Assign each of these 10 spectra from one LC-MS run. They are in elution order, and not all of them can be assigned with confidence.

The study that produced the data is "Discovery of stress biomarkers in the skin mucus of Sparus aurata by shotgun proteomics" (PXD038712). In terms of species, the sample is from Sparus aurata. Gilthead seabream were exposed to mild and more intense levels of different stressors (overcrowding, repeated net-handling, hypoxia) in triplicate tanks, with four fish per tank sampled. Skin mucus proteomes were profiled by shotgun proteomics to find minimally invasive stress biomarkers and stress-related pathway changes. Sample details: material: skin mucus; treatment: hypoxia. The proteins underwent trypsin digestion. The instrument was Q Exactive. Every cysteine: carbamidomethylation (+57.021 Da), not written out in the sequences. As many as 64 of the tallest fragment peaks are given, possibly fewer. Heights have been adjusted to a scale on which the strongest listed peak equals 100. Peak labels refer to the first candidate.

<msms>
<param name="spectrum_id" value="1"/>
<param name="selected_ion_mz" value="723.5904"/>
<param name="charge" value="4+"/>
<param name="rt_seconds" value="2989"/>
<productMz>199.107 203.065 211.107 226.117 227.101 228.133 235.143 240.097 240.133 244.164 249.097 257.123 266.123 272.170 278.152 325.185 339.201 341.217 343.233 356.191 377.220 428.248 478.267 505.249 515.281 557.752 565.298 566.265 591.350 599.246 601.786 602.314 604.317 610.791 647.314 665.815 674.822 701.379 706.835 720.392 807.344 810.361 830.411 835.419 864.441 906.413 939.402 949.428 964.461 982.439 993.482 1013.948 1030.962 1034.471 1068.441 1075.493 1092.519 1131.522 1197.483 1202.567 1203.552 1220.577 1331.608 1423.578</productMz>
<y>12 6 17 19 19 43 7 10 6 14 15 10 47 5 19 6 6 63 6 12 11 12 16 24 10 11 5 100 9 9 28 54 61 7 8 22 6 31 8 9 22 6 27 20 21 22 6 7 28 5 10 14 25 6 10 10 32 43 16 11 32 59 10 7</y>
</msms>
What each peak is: -
Peptide call: unassigned
Several fragments fit a peptide of similar m/z: VQQQEDELTVMK [z=2] - b2 = 228.13, y2 = 278.15, b3 = 356.19, y3 = 377.22, y4 = 478.27, y5 = 591.35, y6 = 720.39, y7 = 835.42, y8 = 964.46, y9 = 1092.52, y10 = 1220.58

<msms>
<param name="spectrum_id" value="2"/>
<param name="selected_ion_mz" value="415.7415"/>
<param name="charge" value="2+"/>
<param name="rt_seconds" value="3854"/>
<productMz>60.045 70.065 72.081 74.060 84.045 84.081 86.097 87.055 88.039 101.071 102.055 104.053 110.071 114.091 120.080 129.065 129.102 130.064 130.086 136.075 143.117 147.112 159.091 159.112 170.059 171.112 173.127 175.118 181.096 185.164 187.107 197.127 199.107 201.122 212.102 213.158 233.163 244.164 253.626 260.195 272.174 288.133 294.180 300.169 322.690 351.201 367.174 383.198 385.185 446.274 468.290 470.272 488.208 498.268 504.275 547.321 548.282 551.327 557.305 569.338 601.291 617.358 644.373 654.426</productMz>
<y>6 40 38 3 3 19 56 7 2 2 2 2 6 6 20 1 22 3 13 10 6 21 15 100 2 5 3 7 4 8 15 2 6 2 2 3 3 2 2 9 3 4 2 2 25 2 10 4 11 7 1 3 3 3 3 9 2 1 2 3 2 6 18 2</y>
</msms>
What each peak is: -
Peptide call: not identified

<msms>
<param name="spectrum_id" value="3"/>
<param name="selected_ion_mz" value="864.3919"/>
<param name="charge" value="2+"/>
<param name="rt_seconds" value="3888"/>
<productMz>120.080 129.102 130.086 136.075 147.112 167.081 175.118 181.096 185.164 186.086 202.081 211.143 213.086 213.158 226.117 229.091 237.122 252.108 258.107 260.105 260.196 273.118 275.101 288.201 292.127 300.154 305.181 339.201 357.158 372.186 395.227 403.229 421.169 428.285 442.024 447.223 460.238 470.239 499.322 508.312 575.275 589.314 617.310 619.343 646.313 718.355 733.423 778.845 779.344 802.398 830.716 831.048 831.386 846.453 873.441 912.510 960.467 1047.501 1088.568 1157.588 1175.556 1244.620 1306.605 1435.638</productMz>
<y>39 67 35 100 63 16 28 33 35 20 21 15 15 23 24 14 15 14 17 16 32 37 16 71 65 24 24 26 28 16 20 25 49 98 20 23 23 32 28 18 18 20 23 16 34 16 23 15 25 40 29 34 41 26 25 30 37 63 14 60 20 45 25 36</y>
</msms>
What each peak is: -
Peptide call: no peptide assigned

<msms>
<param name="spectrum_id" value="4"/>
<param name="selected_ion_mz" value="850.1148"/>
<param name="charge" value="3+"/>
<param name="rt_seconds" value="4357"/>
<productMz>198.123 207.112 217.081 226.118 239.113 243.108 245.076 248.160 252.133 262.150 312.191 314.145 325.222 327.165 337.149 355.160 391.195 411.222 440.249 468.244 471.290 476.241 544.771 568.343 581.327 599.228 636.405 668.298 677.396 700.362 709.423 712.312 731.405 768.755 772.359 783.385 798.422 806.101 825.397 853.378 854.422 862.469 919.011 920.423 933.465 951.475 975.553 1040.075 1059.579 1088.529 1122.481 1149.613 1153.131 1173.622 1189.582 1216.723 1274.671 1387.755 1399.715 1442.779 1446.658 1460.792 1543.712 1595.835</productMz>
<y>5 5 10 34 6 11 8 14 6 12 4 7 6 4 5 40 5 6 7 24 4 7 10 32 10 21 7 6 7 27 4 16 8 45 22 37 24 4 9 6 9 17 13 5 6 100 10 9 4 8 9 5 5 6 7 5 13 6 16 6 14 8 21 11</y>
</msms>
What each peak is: -
Peptide call: no confident match
Several fragments fit a peptide of similar m/z: NGAALTNSIQYPPVQK [z=2] - b3 = 243.11, b4 = 314.15, y4 = 471.29, y5 = 568.34, y6 = 731.41, y9 = 1059.58, y10 = 1173.62, y11 = 1274.67, y12 = 1387.76

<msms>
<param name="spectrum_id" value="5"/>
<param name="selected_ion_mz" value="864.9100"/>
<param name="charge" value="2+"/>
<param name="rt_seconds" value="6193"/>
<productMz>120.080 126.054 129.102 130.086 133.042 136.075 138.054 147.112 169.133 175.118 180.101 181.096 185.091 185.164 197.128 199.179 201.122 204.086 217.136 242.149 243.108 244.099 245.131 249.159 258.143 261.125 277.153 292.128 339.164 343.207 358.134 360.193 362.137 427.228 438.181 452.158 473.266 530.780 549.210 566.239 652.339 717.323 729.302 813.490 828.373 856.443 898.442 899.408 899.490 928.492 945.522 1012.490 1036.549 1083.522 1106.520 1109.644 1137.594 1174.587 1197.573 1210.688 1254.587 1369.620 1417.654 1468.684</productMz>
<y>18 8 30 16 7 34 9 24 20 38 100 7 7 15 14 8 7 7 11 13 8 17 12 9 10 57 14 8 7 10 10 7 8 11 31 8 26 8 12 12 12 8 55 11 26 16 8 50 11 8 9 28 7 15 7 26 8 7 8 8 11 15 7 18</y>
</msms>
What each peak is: -
Peptide call: no peptide assigned

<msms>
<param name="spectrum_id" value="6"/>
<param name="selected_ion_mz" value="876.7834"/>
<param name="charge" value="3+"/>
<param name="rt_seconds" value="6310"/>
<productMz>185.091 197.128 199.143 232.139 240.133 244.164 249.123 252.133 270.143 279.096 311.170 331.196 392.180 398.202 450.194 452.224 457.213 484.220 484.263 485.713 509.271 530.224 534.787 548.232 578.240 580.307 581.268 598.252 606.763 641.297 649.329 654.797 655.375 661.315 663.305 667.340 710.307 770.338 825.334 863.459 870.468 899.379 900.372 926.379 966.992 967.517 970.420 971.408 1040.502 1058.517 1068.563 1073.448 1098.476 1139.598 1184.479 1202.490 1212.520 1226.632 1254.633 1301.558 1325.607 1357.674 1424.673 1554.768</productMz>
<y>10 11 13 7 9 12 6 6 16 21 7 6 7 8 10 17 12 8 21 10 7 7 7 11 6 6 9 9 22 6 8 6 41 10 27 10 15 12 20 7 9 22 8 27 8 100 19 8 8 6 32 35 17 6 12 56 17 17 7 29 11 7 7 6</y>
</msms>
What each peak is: -
Peptide call: no peptide assigned
Several fragments fit a peptide of similar m/z: ARDNPSEEAQNLVEFTDEEGYGR [z=3] - y2 = 232.14, y4 = 452.22, b4 = 457.21, y5 = 581.27, b6 = 641.30, y6 = 710.31, b7 = 770.34, y7 = 825.33, b8 = 899.38, y8 = 926.38, b9 = 970.42, y9 = 1073.45, b10 = 1098.48, y10 = 1202.49, b11 = 1212.52, y11 = 1301.56, b12 = 1325.61, b13 = 1424.67

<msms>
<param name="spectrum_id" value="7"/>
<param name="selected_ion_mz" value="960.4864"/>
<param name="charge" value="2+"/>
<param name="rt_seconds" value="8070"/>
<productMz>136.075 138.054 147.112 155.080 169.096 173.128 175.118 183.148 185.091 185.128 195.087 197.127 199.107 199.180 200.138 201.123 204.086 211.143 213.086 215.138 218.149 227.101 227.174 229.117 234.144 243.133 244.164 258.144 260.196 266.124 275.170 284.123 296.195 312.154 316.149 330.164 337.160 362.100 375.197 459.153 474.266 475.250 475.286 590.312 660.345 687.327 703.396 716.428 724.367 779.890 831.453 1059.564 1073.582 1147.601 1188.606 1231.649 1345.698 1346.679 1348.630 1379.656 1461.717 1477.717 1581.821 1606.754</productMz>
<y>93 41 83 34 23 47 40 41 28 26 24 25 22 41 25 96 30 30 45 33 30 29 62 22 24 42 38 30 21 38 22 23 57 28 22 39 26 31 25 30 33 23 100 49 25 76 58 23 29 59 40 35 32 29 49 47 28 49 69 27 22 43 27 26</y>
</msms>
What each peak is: -
Peptide call: no peptide assigned

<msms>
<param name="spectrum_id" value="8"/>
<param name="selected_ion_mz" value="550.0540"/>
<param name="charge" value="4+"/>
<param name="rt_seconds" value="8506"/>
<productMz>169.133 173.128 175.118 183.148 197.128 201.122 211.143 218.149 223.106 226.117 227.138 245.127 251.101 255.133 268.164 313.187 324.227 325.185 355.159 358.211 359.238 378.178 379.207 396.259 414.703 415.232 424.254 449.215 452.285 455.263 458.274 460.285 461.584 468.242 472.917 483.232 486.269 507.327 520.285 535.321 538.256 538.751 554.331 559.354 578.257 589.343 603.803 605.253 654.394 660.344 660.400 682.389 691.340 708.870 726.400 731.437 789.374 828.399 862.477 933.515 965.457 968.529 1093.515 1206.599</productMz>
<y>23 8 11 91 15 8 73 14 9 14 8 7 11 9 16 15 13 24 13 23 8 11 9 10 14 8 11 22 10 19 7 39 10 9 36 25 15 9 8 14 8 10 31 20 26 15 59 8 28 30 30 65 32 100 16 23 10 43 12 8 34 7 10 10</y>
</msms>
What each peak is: -
Peptide call: none found
Several fragments fit a peptide of similar m/z: YSPQEIAMATVTALR [z=3] - y1 = 175.12, b2 = 251.10, y3 = 359.24, y4 = 460.29, y5 = 559.35, b5 = 605.25, y6 = 660.40, y7 = 731.44, b7 = 789.37, y8 = 862.48, y9 = 933.52

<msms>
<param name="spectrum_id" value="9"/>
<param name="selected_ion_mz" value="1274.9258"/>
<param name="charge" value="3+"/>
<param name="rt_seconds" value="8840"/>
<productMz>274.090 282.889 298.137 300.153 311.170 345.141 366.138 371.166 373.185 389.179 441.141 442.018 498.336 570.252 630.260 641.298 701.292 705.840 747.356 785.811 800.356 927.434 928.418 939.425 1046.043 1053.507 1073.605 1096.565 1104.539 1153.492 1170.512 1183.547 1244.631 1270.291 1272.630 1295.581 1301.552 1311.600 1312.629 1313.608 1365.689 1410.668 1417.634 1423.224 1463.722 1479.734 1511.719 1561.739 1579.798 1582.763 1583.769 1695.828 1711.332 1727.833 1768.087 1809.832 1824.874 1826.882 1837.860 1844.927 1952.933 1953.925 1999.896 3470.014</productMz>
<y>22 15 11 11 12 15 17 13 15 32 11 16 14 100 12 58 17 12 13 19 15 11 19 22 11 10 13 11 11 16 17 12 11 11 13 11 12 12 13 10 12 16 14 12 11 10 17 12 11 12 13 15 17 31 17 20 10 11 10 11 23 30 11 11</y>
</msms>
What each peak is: -
Peptide call: unidentified

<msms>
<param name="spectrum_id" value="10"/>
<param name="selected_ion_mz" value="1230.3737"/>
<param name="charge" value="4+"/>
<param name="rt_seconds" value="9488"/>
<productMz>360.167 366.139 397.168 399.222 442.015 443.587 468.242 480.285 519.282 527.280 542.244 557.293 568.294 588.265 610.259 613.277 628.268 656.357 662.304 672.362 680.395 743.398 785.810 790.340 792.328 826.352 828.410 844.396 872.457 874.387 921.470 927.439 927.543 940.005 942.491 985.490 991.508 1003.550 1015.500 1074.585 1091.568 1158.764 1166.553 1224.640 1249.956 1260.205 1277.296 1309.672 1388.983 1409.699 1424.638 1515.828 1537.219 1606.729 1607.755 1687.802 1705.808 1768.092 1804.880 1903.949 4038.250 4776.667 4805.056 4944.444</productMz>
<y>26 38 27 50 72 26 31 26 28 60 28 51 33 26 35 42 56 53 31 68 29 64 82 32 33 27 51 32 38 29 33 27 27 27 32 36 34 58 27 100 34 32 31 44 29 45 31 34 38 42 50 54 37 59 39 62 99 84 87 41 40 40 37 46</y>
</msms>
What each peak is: -
Peptide call: unidentified